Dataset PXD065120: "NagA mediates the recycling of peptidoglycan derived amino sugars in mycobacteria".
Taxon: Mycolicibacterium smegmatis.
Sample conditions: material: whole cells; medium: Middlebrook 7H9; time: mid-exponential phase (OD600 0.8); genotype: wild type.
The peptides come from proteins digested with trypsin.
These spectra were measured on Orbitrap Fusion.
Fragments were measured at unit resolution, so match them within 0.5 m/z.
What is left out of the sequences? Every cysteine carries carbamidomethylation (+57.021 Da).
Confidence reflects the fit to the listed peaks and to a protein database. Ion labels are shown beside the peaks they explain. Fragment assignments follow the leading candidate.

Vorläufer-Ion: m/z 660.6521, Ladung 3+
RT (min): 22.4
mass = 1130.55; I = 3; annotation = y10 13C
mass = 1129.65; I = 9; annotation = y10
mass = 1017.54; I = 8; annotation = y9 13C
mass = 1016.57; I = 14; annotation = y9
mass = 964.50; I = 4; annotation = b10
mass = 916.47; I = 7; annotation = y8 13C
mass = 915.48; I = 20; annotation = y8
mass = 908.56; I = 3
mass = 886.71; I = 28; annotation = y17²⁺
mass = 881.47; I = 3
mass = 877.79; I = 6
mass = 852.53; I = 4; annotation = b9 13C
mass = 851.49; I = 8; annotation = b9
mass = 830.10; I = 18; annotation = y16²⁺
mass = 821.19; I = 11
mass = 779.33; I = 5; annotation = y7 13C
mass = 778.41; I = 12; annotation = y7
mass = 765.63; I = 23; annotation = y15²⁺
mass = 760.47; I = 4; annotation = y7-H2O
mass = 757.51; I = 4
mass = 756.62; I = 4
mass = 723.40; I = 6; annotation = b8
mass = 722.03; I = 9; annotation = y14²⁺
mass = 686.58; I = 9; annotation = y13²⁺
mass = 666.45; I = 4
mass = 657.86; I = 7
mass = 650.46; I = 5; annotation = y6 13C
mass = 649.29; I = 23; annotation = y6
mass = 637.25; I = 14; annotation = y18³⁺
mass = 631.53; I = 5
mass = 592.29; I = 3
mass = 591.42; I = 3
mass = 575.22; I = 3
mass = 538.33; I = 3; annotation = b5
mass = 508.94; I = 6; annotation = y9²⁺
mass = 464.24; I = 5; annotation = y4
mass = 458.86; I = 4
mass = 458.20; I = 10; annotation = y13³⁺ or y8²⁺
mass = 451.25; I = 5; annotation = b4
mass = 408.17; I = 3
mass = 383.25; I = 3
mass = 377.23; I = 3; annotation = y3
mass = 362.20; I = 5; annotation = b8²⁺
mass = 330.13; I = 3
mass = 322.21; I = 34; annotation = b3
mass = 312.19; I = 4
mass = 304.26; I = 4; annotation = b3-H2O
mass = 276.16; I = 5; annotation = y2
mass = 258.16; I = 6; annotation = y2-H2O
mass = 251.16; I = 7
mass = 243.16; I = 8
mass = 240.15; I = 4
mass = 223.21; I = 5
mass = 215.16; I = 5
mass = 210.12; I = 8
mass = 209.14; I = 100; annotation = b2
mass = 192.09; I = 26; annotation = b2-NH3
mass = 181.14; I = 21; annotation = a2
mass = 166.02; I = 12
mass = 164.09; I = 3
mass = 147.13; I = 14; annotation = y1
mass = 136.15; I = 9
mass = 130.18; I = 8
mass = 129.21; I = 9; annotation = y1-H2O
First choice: AHLESAGGQLTHEGQSTEK - confident
Modified residues: none | Calculated mass: 1978.9344 Da | Mass error: +0.0 ppm | Bond coverage: 16 of 18 | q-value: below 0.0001 | Protein match: DNA protection during starvation protein (dps, A0R692) | Location: 154-172 | Species: Mycolicibacterium smegmatis | Order not fixed by the main ion series: G14-Q15